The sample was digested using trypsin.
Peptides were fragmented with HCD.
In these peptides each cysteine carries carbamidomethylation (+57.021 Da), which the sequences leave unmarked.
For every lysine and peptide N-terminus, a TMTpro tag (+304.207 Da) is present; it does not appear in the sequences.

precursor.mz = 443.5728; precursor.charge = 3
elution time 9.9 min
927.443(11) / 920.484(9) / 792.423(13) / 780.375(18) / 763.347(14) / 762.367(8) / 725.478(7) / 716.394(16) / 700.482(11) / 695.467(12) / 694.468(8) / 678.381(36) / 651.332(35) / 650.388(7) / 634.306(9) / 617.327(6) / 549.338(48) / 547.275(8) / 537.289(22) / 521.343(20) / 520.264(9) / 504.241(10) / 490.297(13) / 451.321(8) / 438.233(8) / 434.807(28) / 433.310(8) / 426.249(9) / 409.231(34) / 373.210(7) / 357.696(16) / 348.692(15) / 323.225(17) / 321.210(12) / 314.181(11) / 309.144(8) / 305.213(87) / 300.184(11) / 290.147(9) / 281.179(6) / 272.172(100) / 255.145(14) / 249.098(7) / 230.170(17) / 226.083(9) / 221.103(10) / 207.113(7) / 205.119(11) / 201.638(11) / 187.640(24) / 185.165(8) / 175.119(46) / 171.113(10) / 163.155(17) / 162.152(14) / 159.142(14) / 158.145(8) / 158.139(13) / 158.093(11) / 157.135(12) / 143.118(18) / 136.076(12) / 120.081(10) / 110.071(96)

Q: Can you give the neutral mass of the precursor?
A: It comes to 1327.697 Da, via (m/z − 1.00728) × 3.

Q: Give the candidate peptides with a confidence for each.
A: {"PFENQHPR": "near certain"}

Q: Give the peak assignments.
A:
y1	175.119
y2	272.172
y3	409.231
y3²⁺	205.119
y4	537.289
y5	651.332
y6	780.375
y7	927.443
b2	549.338
b3	678.381
b4	792.423
b5	920.484
y1-NH3	158.093
y2-NH3	255.145
y4-NH3	520.264
y5-NH3	634.306
y6-H2O	762.367
y6-NH3	763.347
a2	521.343
a3	650.388
imm. H	110.071
imm. F	120.081
tag ion	305.213